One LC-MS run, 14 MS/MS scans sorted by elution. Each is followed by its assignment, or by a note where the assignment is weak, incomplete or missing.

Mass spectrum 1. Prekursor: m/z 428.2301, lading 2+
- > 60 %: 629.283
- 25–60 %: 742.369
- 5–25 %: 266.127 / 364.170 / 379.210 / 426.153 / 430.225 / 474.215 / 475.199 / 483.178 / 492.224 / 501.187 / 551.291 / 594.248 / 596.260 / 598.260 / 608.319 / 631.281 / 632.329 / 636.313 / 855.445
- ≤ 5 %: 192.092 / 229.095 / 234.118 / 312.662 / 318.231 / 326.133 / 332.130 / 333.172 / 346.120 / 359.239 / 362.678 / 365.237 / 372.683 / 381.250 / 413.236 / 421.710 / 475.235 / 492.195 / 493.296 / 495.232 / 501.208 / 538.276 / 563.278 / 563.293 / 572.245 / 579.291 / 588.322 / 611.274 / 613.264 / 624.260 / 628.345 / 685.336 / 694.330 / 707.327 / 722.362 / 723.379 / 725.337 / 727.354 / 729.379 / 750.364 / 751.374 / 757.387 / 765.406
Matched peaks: y3 = 364.170, y4 = 492.224, y5 = 629.283, y6 = 742.369, y4-H2O = 474.215, y4-NH3 = 475.199, y6-NH3 = 725.337, precursor = 855.445, int. HQ = 266.127, int. QC[+57.0215]G = 346.120, int. LHQ = 379.210, int. HQC[+57.0215] = 426.153, int. HQC[+57.0215]G = 483.178
Likeliest peptide: ILHQC[+57.0215]GK
Reliability: 70%
Runners-up: another sequence or form (30%)

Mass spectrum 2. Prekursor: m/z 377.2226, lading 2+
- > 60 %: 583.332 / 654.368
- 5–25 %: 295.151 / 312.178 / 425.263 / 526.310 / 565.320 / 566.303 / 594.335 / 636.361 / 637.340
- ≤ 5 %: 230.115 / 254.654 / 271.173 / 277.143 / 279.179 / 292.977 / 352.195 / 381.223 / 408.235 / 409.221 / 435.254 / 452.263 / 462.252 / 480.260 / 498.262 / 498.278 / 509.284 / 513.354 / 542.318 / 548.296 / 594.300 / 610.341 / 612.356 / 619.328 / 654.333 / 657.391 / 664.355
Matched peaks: y2 = 312.178, y3 = 425.263, y4 = 526.310, y5 = 583.332, y6 = 654.368, y2-NH3 = 295.151, y3-NH3 = 408.235, y4-NH3 = 509.284, y4-H2O(2+) = 254.654, y5-H2O = 565.320, y5-NH3 = 566.303, y6-H2O = 636.361, y6-NH3 = 637.340, int. AGT = 230.115, int. TIH = 352.195, int. GTIH = 409.221
Likeliest peptide: VAGTIHR
Reliability: 98%
Runners-up: nothing close

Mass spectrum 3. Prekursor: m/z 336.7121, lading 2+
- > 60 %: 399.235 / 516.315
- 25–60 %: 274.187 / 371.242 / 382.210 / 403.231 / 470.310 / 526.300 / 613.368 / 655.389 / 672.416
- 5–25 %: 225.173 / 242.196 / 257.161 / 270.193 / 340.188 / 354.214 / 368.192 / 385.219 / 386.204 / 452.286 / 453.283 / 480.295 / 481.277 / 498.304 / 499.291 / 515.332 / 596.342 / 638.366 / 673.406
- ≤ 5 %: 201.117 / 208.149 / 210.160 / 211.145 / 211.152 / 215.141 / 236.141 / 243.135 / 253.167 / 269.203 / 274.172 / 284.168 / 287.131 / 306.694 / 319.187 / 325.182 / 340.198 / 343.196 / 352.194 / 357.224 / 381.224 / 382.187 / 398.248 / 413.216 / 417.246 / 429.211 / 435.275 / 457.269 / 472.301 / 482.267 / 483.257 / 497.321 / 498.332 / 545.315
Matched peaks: none made
Likeliest peptide: unassigned

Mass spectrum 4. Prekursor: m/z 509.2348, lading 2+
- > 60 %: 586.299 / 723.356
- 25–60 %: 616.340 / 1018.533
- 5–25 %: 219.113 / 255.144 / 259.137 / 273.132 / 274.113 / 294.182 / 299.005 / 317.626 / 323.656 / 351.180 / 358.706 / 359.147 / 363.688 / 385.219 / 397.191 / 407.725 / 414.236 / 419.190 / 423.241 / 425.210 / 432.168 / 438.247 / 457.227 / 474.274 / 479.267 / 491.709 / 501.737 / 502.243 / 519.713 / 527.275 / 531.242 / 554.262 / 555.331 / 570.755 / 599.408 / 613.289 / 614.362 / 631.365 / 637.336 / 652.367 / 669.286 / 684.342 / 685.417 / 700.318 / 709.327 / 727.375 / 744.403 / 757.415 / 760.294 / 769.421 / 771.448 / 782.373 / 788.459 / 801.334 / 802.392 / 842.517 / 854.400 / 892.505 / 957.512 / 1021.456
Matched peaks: y3 = 423.241, y4 = 586.299, y5 = 723.356, y6 = 854.400, b3 = 432.168, y2-NH3 = 259.137, y6-NH3(2+) = 419.190
Likeliest peptide: YMHYFTR
Reliability: 55%
Runners-up: another sequence or form (45%)

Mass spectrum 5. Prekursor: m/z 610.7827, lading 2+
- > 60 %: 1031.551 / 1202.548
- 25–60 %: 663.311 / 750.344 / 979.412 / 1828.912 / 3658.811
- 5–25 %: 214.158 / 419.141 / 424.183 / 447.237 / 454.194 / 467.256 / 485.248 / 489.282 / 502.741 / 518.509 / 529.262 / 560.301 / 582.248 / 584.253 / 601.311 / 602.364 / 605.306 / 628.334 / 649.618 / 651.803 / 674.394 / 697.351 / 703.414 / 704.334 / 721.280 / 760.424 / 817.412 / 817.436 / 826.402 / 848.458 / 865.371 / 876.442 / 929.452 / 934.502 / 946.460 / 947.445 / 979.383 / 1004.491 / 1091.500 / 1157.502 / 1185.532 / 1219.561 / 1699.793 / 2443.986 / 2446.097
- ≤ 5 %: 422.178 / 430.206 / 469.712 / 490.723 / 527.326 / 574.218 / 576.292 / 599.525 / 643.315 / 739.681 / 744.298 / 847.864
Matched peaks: y3 = 447.237, y5 = 663.311, y6 = 750.344, y7 = 865.371, y8 = 979.412, y3-NH3 = 430.206, y7-H2O(2+) = 424.183, b4-NH3 = 454.194, a2 = 214.158
Likeliest peptide: QLNDSSEWNK
Reliability: 95%
Runners-up: nothing close

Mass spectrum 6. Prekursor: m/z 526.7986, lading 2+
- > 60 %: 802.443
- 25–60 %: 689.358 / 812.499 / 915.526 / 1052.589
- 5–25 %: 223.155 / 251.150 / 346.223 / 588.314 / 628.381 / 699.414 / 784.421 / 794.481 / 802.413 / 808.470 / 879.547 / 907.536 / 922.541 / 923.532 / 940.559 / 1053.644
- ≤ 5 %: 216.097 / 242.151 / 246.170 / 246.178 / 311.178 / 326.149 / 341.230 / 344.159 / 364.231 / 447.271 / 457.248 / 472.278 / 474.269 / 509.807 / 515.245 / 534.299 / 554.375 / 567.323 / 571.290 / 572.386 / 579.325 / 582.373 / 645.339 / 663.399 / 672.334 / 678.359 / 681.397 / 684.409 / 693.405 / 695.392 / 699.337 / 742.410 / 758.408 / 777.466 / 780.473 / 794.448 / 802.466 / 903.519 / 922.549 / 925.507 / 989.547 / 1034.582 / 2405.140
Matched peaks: y4 = 474.269, y5 = 588.314, y6 = 689.358, y7 = 802.443, y8 = 915.526, b2 = 251.150, b3 = 364.231, b5 = 579.325, y3-NH3 = 344.159, y5-NH3 = 571.290, y6-NH3 = 672.334, b3-H2O = 346.223, b4-H2O = 447.271, a2 = 223.155, precursor = 1052.589, int. TN = 216.097
Likeliest peptide: HLLTNLGER
Reliability: 95%
Runners-up: nothing close
Probably co-isolated: LQLARPEVK [z=2] - b2 = 242.151, y4 = 472.278, b5 = 582.373, y5 = 628.381, y6 = 699.414, b7 = 808.470, y7 = 812.499, b8 = 907.536, y8 = 940.559

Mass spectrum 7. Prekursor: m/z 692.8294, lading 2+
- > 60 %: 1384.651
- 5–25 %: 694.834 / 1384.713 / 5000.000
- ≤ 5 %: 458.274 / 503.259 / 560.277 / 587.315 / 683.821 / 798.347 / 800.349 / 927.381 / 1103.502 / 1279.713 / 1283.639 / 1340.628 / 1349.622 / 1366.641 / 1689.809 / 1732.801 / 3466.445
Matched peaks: y4 = 458.274, y5 = 587.315, y8(2+) = 503.259, b6 = 798.347, b7 = 927.381, y9-NH3 = 1103.502, precursor-H2O(2+) = 683.821, precursor = 1384.651
Likeliest peptide: YTDFRDEPVSR
Reliability: 90%
Runners-up: nothing close

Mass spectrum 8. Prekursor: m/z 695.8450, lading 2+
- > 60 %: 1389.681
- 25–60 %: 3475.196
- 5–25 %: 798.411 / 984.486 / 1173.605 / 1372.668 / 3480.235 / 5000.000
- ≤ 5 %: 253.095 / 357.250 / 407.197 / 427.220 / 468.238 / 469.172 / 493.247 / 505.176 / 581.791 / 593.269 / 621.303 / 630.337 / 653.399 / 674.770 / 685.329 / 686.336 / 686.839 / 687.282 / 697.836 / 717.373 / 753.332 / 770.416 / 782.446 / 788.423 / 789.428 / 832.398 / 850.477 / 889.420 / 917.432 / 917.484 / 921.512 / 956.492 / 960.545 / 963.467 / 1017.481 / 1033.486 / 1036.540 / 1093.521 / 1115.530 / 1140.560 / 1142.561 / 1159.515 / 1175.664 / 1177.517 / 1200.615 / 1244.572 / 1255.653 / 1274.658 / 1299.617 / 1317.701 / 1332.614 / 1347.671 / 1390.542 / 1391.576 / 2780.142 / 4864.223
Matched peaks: y3 = 407.197, y4 = 593.269, b6 = 685.329, b7 = 798.411, b8 = 984.486, b9 = 1115.530, b10 = 1244.572, y7-H2O = 889.420, a7 = 770.416, a8 = 956.492, precursor-H2O(2+) = 686.839
Likeliest peptide: RPETNSIWMEK
Reliability: 85%
Runners-up: another sequence or form (15%)

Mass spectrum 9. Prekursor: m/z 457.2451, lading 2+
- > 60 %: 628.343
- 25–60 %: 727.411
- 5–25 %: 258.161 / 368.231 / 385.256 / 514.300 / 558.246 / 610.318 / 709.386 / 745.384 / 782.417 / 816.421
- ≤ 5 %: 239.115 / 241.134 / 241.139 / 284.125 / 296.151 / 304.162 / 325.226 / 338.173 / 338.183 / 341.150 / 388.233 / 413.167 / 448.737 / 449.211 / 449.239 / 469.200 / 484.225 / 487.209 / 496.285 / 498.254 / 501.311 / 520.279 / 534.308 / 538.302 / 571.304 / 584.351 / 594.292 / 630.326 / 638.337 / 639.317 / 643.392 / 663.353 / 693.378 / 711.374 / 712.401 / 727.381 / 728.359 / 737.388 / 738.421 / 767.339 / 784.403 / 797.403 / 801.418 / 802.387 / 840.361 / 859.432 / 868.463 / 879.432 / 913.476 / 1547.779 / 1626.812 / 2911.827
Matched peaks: y3 = 385.256, y4 = 514.300, y5 = 628.343, y6 = 727.411, y3-NH3 = 368.231, y4-H2O = 496.285, y6-H2O = 709.386, a2 = 258.161, precursor-NH3(2+) = 448.737, precursor-NH3(2+) iso1 = 449.239
Likeliest peptide: WVNEPLR
Reliability: 75%
Runners-up: another sequence or form (25%)

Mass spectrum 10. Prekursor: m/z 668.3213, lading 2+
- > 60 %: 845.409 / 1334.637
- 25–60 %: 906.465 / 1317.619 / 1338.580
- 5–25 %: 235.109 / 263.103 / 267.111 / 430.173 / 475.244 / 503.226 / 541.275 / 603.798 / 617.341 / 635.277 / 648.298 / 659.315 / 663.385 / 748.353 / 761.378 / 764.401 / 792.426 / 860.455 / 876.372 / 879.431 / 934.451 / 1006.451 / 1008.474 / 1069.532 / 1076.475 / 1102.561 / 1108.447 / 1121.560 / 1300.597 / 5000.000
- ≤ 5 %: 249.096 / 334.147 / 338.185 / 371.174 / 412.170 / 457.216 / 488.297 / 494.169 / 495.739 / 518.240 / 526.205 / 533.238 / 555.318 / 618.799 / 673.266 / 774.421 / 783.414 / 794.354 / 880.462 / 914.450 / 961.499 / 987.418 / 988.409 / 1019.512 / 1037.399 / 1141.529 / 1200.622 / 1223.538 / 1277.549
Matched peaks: y5 = 663.385, y6 = 792.426, y7 = 906.465, y8 = 1069.532, y9(2+) = 603.798, b2 = 267.111, b3 = 430.173, b5 = 673.266, y6-H2O = 774.421, b2-H2O = 249.096, b4-H2O = 526.205, precursor-H2O(2+) = 659.315
Likeliest peptide: EHYNEFEIVR
Reliability: 95%
Runners-up: nothing close

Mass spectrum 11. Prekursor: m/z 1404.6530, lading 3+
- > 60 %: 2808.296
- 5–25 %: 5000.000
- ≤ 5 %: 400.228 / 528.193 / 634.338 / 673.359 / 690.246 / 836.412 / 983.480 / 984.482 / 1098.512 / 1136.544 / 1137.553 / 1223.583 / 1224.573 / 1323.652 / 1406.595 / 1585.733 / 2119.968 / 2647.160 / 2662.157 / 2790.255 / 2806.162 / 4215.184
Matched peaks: y3 = 400.228, y5 = 634.338, y9 = 1136.544, y10 = 1223.583, y9 iso1 = 1137.553
Likeliest peptide: VDVYIFGPQDGARVSSGQSIYFDC[+57.0215]EVVSPYNQYAQPR
Reliability: 60%
Runners-up: another sequence or form (40%)

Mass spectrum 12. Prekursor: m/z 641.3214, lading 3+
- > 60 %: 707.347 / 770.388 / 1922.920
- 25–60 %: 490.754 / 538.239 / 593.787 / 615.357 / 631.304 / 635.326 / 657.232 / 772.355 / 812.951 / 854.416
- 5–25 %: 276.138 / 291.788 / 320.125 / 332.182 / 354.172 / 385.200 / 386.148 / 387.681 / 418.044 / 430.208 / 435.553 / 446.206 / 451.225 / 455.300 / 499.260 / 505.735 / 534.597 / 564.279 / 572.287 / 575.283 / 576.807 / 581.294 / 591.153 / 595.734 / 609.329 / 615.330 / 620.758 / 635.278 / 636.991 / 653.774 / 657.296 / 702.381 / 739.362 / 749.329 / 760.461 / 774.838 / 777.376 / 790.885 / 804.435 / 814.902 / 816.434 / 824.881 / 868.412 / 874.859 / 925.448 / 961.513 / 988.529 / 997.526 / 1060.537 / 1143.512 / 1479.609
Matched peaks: y3 = 451.225, y5 = 707.347, y5(2+) = 354.172, y6 = 854.416, y7 = 925.448, b6 = 657.296, b7 = 770.388, b9 = 997.526, b9(2+) = 499.260, b9-NH3(2+) = 490.754, precursor-H2O(3+) = 635.326
Likeliest peptide: FSDHVALLNAFQQFER
Reliability: 80%
Runners-up: another sequence or form (20%)

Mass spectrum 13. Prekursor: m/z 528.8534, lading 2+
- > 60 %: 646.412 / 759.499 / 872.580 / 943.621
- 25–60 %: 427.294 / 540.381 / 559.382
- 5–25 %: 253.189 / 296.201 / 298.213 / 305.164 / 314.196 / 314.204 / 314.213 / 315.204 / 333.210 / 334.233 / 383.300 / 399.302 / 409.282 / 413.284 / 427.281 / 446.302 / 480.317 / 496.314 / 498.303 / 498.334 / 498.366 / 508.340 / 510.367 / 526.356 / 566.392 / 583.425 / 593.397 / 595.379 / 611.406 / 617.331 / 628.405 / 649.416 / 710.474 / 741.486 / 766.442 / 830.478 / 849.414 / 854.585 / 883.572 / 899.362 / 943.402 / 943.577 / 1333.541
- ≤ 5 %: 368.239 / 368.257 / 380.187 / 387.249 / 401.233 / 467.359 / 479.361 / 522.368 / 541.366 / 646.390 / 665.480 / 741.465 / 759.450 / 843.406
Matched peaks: y3 = 333.210, y4 = 446.302, y5 = 559.382, y6 = 646.412, y7 = 759.499, y8 = 872.580, y9 = 943.621, b3 = 298.213, b5 = 498.334, b6 = 611.406, y3-H2O = 315.204, y5-H2O = 541.366, y6-H2O = 628.405, y7-H2O = 741.486, y8-H2O = 854.585, b5-H2O = 480.317, b6-H2O = 593.397, int. LLSL = 427.294
Likeliest peptide: IALLSLLVSK
Reliability: 98%
Runners-up: nothing close

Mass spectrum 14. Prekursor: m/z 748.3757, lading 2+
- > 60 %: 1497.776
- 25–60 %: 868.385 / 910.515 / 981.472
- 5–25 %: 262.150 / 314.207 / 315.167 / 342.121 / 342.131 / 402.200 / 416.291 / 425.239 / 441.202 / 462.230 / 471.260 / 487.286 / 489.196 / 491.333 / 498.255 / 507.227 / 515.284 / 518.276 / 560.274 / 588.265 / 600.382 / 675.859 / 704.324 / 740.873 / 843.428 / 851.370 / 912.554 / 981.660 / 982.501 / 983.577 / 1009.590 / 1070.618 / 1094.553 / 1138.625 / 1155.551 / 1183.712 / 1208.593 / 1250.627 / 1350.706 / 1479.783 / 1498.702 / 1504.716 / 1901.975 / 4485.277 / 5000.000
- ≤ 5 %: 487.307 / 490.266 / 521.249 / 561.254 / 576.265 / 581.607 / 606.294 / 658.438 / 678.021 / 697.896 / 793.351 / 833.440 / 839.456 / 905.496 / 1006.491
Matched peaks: y4 = 507.227, y5 = 606.294, y7 = 868.385, y8 = 981.472, y9 = 1094.553, y10 = 1208.593, b4 = 402.200, b5 = 515.284, y7-NH3 = 851.370, b5-NH3 = 498.255, a5 = 487.286, int. SIN = 315.167
Likeliest peptide: SSINLIDFVNDMK
Reliability: 98%
Runners-up: nothing close

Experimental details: The sample material stems from Adineta vaga. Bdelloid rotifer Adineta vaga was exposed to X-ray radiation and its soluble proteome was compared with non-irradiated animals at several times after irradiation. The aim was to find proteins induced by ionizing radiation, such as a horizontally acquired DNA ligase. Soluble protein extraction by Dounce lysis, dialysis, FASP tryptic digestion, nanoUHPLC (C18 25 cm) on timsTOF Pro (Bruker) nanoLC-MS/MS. Sample details: material: whole animal soluble protein extract. Protease used: trypsin. Instrument of acquisition: timsTOF Pro.